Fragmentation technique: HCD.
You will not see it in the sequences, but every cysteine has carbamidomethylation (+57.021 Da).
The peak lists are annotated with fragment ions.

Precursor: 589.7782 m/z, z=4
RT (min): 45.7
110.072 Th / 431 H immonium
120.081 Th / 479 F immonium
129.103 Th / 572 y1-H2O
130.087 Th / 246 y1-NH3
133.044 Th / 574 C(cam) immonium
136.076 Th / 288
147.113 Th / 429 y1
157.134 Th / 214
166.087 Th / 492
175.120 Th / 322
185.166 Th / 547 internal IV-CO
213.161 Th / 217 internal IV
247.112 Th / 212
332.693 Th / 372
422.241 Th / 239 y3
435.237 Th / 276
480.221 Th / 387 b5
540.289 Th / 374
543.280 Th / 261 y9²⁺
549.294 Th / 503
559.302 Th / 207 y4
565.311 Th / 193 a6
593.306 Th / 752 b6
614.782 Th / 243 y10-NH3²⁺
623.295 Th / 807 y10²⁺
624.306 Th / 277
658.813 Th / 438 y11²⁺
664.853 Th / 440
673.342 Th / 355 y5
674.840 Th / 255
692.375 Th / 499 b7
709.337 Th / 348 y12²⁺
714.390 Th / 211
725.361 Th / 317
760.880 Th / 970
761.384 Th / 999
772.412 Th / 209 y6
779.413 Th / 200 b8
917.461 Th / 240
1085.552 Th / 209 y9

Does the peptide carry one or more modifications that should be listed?
No.

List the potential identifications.
* DGLHGIVSCTACGQQVNHFQK, 0.99

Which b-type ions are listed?
b5, b6, b7 and b8.

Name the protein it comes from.
Transcriptional regulator ATRX (ATRX, P46100), residues 163 to 183.

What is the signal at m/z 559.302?
The peak at m/z 559.302 is y4: the last 4 residues (HFQK), charge 1+.